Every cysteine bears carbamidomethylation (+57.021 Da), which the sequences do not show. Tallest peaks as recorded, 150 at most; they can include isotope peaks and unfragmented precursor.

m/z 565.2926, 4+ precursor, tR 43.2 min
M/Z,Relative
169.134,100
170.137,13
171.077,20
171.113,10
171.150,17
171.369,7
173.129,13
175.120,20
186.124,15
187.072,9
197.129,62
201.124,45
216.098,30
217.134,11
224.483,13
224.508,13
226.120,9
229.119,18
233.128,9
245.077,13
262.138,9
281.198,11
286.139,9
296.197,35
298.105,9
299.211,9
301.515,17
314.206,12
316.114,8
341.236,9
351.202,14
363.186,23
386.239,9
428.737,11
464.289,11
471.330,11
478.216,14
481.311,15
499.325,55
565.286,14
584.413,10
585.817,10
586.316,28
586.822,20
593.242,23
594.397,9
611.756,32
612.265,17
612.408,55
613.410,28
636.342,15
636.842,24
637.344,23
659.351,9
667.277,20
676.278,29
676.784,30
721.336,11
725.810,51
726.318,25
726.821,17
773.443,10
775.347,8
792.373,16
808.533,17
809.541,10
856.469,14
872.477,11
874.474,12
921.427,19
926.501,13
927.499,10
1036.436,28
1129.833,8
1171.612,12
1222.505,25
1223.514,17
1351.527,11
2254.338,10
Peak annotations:
186.124	b2
262.138	y2
281.198	b3-H2O
286.139	VEG internal
296.197	PVV internal
298.105	EGE-H2O internal
299.211	b3
314.206	LSL internal
316.114	EGE internal
363.186	y3
386.239	b4
471.330	a5
478.216	y4
481.311	b5-H2O
499.325	b5
565.286	parent++++
584.413	a6
593.242	y5
594.397	b6-H2O
611.756	y11++
612.408	b6
613.410	b6 13C
667.277	y12-H2O++
676.278	y12++
676.784	y12++ 13C
721.336	y6
725.810	y13++
726.318	y13++ 13C
726.821	y13++ 13C2
775.347	y14++
792.373	y7
808.533	b8
809.541	b8 13C
921.427	y8
1036.436	y9
1222.505	y11
1223.514	y11 13C
Peptide call: GKLSLIPVVEGEDEAKDDTDK
Estimated probability: 0.99
Other possibilities: n/a
PTMs: none; Molecular formula: C96H160N24O38; Precursor error: +3.9 ppm; Share of listed intensity explained: 50%; Cleavages seen: 17 of 20; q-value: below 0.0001; Measured neutral mass: 2257.141 Da; Stretches of unproven order: G1-K2, G11-E12, D20-K21

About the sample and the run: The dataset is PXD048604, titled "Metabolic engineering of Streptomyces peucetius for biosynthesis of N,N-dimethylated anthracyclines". The specimen is from Streptomyces peucetius subsp. caesius. Proteins were cut into peptides with trypsin. The peptide ions were fragmented by HCD; the mass spectrometer was Q Exactive HF.